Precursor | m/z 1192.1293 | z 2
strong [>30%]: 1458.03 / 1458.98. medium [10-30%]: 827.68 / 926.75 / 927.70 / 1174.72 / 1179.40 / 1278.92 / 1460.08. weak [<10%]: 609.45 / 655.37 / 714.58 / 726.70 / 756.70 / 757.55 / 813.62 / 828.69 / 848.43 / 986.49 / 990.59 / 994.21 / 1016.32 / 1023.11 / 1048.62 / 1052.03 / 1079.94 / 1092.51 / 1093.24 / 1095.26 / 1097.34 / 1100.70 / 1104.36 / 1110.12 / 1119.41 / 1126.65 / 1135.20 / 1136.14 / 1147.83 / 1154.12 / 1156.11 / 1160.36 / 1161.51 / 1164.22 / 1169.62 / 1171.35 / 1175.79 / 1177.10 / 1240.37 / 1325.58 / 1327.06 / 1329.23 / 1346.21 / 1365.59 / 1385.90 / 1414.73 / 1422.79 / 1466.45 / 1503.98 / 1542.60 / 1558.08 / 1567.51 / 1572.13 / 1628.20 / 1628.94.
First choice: (+42.01)-ASPVVLM(+15.99)AVPM(+15.99)LPDLELALDSK (prob. 0.90)
Mods: acetylation on the N-terminus, oxidation on M7 and oxidation on M11
Theoretical neutral mass: 2382.2426 Da
Mass error: +0.6 ppm
Bonds covered: 5 of 21
Fragment annotation:
1458.03 y13
1458.98 y13 isotope
926.75 b9
827.68 b8
927.70 b9 isotope
756.70 b7
1100.70 y10
828.69 b8 isotope
609.45 b6
1628.20 y15

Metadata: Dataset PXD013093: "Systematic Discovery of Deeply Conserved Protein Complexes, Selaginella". The origin of the sample is Selaginella moellendorffii. Co-fractionation mass spectrometry of a native protein extract from the spike moss Selaginella moellendorffii to discover conserved protein complexes. One extract from green tissue was separated by size exclusion chromatography and by a triple-column ion exchange series, and each fraction was analysed by LC-MS/MS. Recorded for this sample: run type: fraction series; material: green tissue; extract: native protein extract, size exclusion chromatography; fraction: SEC fraction 06. Protein cleavage by trypsin. Source instrument: Orbitrap Fusion Lumos. Fragment tolerance: 0.5 m/z.